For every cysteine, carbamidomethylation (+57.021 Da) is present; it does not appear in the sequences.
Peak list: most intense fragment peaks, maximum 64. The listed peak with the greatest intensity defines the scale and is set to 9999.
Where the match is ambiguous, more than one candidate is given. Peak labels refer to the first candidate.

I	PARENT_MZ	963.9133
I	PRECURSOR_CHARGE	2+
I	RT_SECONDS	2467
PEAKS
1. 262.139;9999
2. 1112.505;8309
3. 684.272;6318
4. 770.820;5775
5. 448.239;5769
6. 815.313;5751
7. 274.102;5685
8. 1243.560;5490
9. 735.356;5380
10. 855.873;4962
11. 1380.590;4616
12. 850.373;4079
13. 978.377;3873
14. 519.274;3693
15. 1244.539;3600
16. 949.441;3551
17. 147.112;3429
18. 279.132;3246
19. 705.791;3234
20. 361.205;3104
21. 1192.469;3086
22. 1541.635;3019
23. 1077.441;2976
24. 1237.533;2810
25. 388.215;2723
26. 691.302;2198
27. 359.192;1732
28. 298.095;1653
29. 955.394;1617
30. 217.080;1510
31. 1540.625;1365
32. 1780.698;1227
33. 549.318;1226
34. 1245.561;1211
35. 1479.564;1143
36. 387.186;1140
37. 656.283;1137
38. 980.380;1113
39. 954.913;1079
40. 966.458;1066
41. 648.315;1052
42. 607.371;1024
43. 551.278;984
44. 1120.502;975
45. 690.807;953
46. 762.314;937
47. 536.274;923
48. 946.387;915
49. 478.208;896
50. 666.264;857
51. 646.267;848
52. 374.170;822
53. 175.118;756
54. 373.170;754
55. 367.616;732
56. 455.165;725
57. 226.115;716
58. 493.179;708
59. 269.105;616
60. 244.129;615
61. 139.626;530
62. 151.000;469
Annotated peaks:
147.112 → y1 +K
262.139 → y2 +D
361.205 → y3 +V
448.239 → y4 +S
519.274 → y5 +A
648.315 → y6 +E
735.356 → y7 +S
850.373 → y8 +D
949.441 → y9 +V
1112.505 → y10 +Y
1243.560 → y11 +M
1380.590 → y12 +H
690.807 → y12²⁺
1540.625 → y13 +C
770.820 → y13²⁺
855.873 → y15²⁺ +GI
217.080 → b2 +SE
274.102 → b3 +G
387.186 → b4 +I
684.272 → b6 +CH
815.313 → b7 +M
978.377 → b8 +Y
1077.441 → b9 +V
1192.469 → b10 +D
1479.564 → b13 +SEA
1780.698 → b16 +SVD
244.129 → y2-H2O
762.314 → y13-NH3²⁺
666.264 → b6-H2O
359.192 → a4
954.913 → precursor-H2O²⁺
955.394 → precursor-NH3²⁺
269.105 → internal HM
298.095 → internal CH
373.170 → internal ASVD
Possible peptides:
1) SEGICHMYVDSEASVDK [99%]
Mods: only the fixed ones | Chemical formula: C79H123N21O31S2 | Calculated monoisotopic mass: 1925.8135 Da | Error: -0.8 ppm | Explained intensity: 75% | Source protein: Delta-1-pyrroline-5-carboxylate synthase (ALDH18A1, P54886) | Organism: Homo sapiens | Precursor neutral mass: 1925.812 Da | Order not fixed by the main ion series: S1-E2

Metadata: The sample was obtained from Homo sapiens. Fragmentation type: HCD.